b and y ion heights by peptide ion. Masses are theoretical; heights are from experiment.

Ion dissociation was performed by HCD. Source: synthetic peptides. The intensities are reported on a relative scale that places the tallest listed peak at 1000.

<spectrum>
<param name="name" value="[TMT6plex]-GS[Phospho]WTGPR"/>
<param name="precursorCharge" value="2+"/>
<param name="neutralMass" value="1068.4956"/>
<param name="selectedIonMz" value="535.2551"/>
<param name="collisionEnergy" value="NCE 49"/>
<peak_mz>175.119 272.172 287.192 329.193 430.241 454.190 616.320</peak_mz>
<height>1000 410 670 630 350 60 200</height>
<ion>"y1" "y2" "b1" "y3" "y4" "b2" "y5"</ion>
</spectrum>

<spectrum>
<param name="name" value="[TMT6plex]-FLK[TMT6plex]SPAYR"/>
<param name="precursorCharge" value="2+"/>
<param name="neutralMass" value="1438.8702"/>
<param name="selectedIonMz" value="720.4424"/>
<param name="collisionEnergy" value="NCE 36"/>
<peak_mz>175.119 338.182 377.239 409.219 467.810 475.785 490.323 506.272 532.327 551.855 593.304 633.387 847.581 934.613 950.562 1063.646 1102.703</peak_mz>
<height>1000 100 480 30 230 60 250 350 130 490 290 390 330 200 280 440 190</height>
<ion>"y1" "y2" "b1" "y3" "b4 2+" "y6 2+" "b2" "y4" "y7 2+" "b6 2+" "y5" "b7 2+" "b3" "b4" "y6" "y7" "b6"</ion>
</spectrum>

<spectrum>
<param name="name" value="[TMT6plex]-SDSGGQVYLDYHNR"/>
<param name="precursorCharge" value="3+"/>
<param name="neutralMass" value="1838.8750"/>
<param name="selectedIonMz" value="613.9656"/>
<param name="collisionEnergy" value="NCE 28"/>
<peak_mz>175.119 213.614 289.162 295.146 352.659 409.201 426.221 432.229 490.733 519.261 540.267 576.283 589.284 604.296 633.304 704.311 761.363 776.367 817.395 860.431 980.458 1023.494 1079.527 1251.605</peak_mz>
<height>130 50 120 130 90 200 160 50 300 70 80 220 350 40 250 630 1000 50 510 540 510 110 80 30</height>
<ion>"y1" "y3 2+" "y2" "y4 2+" "y5 2+" "y6 2+" "y3" "b2" "y7 2+" "b3" "y8 2+" "b4" "y4" "y9 2+" "b5" "y5" "b6" "b12 2+" "y6" "b7" "y7" "b8" "y8" "b10"</ion>
</spectrum>

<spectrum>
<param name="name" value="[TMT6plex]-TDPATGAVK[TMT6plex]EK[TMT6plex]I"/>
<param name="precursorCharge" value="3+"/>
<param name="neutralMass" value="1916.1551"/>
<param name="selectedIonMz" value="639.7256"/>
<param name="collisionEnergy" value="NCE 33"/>
<peak_mz>331.218 446.245 488.334 489.360 537.868 573.387 601.897 614.335 618.402 650.387 652.421 687.940 714.909 736.466 772.404 793.980 843.441 942.509 975.660</peak_mz>
<height>70 850 60 60 50 30 50 20 50 80 50 10 50 1000 10 60 20 20 20</height>
<ion>"b1" "b2" "y4 2+" "y2" "y5 2+" "y6 2+" "y7 2+" "b4" "y3" "b9 2+" "y8 2+" "y9 2+" "b10 2+" "y10 2+" "b6" "y11 2+" "b7" "b8" "y4"</ion>
</spectrum>

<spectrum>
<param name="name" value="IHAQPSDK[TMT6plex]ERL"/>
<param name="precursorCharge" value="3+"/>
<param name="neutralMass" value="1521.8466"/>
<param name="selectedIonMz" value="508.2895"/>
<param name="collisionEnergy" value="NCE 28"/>
<peak_mz>251.150 322.187 387.755 450.246 537.311 601.341 636.859 705.389</peak_mz>
<height>270 70 30 50 240 120 1000 40</height>
<ion>"b2" "b3" "y4 2+" "b4" "y7 2+" "y8 2+" "y9 2+" "y10 2+"</ion>
</spectrum>

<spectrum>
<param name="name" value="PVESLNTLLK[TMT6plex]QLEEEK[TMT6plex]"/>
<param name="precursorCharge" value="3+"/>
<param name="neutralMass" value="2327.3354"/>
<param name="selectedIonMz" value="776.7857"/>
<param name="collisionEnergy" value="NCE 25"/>
<peak_mz>197.128 326.171 376.276 413.203 505.318 526.287 634.361 640.330 662.906 681.406 726.935 737.948 741.378 763.404 783.477 794.490 845.014 847.998 854.462 876.488 902.035 912.519 958.577 967.546 977.041 1002.093 1004.546 1066.614 1116.149 1324.804</peak_mz>
<height>397 333 159 159 159 127 317 111 508 492 492 571 79 651 381 333 349 206 95 349 857 95 206 79 79 540 349 1000 127 16</height>
<ion>"b2" "b3" "y1" "b4" "y2" "b5" "y3" "b6" "b10 2+" "y7 2+" "b11 2+" "y8 2+" "b7" "y4" "b12 2+" "y9 2+" "y10 2+" "b13 2+" "b8" "y5" "y11 2+" "b14 2+" "y12 2+" "b9" "b15 2+" "y13 2+" "y6" "y14 2+" "y15 2+" "b10"</ion>
</spectrum>

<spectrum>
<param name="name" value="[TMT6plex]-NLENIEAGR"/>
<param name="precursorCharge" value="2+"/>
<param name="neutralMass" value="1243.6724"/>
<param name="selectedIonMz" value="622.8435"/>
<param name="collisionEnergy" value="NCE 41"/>
<peak_mz>175.119 232.140 303.178 344.213 432.220 457.297 545.304 586.340 659.347 700.383 788.390 813.467 901.474 942.509 1013.547</peak_mz>
<height>440 80 630 490 100 280 100 460 300 1000 160 290 170 260 60</height>
<ion>"y1" "y2" "y3" "b1" "y4" "b2" "y5" "b3" "y6" "b4" "y7" "b5" "y8" "b6" "b7"</ion>
</spectrum>